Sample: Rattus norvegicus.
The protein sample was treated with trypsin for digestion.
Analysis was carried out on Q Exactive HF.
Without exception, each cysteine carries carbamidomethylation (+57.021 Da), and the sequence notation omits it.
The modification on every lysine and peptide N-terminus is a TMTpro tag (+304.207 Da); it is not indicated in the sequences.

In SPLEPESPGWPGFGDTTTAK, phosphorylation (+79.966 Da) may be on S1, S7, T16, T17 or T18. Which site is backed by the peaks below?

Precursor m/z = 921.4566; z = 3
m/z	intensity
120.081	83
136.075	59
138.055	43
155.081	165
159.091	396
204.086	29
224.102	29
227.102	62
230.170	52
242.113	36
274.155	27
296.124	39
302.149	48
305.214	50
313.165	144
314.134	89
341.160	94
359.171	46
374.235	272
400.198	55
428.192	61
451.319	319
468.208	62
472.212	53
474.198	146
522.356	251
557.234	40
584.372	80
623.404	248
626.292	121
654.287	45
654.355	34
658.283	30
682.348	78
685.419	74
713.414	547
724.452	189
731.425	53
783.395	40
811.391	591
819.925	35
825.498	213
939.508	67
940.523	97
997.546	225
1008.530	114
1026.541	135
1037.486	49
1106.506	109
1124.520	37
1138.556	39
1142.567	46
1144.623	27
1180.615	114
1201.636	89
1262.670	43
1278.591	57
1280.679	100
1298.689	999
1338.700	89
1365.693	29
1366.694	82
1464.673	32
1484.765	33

The evidence from b1 at 472.212, b3 at 682.348 and b4 at 811.391 fits S1 and not S7. S1 accounts for y5 at 825.498, y7 at 997.546 and y10 at 1298.689, which T16 cannot do. Localization to S1 is in line with y5 at 825.498, y7 at 997.546 and y10 at 1298.689; localization to T17 is not. The site turns out to be S1: S(ph)PLEPESPGWPGFGDTTTAK.

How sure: secure, 99%
Interpreted peaks: 1298.689 = y10, 811.391 = b4, 713.414 = b4-98, 159.091 = imm W, 451.319 = y1, 522.356 = y2, 623.404 = y3, 997.546 = y7, 825.498 = y5, 724.452 = y4, 155.081 = PG internal, 474.198 = PGFGD internal, 1026.541 = b7-98, 1180.615 = b9-98, 1106.506 = b7-18, 1280.679 = y10-18, 940.523 = y6, 341.160 = PGW internal, 314.134 = PES internal, 1201.636 = y9, 120.081 = imm F, 1366.694 = b10-98, 584.372 = b3-98, 682.348 = b3, 939.508 = b6-98, 227.102 = EP internal, 468.208 = PESPG internal, 428.192 = SPGW internal, 1278.591 = b9, 472.212 = b1, 305.214 = intact tag, 1037.486 = b6, 302.149 = PGF internal, 359.171 = PGFG internal, 654.287 = PESPGW internal, 783.395 = a4, 296.124 = PES-18 internal, 1124.520 = b7, 242.113 = SPG internal, 819.925 = y13^2+, 654.355 = a3, 1484.765 = y11, 1464.673 = b10, 224.102 = SPG-18 internal, 1144.623 = y8